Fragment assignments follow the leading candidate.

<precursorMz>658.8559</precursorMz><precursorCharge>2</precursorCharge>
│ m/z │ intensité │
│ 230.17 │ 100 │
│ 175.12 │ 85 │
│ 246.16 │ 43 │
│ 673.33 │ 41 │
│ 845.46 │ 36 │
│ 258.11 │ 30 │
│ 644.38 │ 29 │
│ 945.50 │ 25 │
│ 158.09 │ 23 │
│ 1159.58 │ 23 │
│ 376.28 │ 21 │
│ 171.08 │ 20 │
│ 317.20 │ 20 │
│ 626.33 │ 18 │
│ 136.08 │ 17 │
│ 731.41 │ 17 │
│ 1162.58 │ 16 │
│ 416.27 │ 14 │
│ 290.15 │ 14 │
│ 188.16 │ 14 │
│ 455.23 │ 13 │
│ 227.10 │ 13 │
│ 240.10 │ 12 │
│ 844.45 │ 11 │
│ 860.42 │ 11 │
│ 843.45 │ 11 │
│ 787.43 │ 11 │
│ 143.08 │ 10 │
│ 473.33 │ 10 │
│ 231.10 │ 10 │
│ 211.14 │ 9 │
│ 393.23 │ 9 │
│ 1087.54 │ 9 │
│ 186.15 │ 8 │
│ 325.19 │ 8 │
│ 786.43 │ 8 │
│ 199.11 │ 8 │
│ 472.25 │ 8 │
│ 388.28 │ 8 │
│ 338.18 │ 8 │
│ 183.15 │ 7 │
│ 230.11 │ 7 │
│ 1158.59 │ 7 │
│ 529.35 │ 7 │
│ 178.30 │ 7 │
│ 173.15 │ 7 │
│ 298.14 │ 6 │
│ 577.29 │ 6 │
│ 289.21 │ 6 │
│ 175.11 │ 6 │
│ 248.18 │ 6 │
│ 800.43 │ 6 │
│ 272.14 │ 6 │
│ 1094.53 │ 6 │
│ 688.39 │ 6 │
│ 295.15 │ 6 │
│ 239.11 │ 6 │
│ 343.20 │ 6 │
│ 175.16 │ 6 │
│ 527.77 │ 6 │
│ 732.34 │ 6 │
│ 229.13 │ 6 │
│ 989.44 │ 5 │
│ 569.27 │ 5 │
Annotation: y1 (175.12), y2 (246.16), y4 (472.25), y6 (673.33), b1 (317.20), b2 (416.27), b3 (529.35), b4 (644.38), b5 (731.41), b6 (845.46), y1-NH3 (158.09), y2-NH3 (229.13), y4-NH3 (455.23), y5-NH3 (569.27), a1 (289.21), a2 (388.28), internal PEA (298.14), cleaved tag (230.17)
Putative peptide: [+229.1629]-SVLDSNPEAR - very high, 99%
Calculated monoisotopic mass: 1315.6935 Da | Intensity explained: 49% | Bond coverage: 8 of 9 | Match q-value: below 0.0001 | Protein's organism: Mus musculus | Neutral mass: 1315.697 Da | Residues the ladder does not order: P7-E8

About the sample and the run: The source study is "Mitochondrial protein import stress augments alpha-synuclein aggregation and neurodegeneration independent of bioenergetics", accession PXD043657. Source organism: Mus musculus. Recorded for this sample: material: spinal cord, Triton X-100 insoluble fraction; extract: 0.5% Triton X-100 insoluble fraction. The protease here was trypsin. Spectra from Orbitrap Fusion Lumos.